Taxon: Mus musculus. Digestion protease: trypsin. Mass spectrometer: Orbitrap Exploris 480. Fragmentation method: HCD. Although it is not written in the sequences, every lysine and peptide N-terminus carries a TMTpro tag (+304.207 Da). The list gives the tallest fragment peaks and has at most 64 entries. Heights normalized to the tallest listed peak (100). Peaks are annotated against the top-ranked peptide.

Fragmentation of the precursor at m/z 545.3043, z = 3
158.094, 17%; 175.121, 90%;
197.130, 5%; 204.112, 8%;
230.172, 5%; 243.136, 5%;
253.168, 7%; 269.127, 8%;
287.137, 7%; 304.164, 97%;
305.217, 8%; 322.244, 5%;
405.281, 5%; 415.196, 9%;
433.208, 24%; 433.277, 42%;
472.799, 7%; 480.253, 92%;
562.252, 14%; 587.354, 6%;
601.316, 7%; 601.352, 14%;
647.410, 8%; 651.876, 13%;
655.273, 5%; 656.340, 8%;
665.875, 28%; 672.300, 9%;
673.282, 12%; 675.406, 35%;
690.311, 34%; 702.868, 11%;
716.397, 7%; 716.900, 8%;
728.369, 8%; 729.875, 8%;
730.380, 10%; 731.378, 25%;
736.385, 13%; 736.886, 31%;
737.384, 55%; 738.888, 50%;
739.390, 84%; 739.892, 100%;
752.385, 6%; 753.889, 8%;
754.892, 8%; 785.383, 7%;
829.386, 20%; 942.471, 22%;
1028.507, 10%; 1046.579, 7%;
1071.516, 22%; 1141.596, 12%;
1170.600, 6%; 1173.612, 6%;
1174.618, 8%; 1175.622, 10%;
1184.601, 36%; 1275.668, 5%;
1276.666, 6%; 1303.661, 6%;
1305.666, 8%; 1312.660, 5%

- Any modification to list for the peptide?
  Modifications to report: none.

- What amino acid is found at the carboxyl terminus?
  R, that is, arginine.

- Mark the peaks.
  158.094: y1-NH3 | 175.121: y1 | 243.136: int LE | 287.137: y2-NH3 | 304.164: y2 | 305.217: tag ion | 405.281: a1 | 415.196: y3-H2O | 433.208: y3 | 433.277: b1 | 472.799: b5^2 | 480.253: y7^2 | 562.252: y4 | 601.316: y9^2 | 601.352: b7^2 | 647.410: a3 | 665.875: b8^2 | 672.300: y5-H2O | 673.282: y5-NH3 | 675.406: b3 | 690.311: y5 | 829.386: y6-NH3 | 942.471: y7-NH3 | 1071.516: y8-NH3 | 1184.601: y9-NH3

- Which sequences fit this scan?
  1) QLELRQEEER | almost certain, 99%

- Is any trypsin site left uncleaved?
  1 in total, after R5.

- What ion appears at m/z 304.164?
  m/z 304.164, ion y2, the last 2 residues (ER), charge 1+.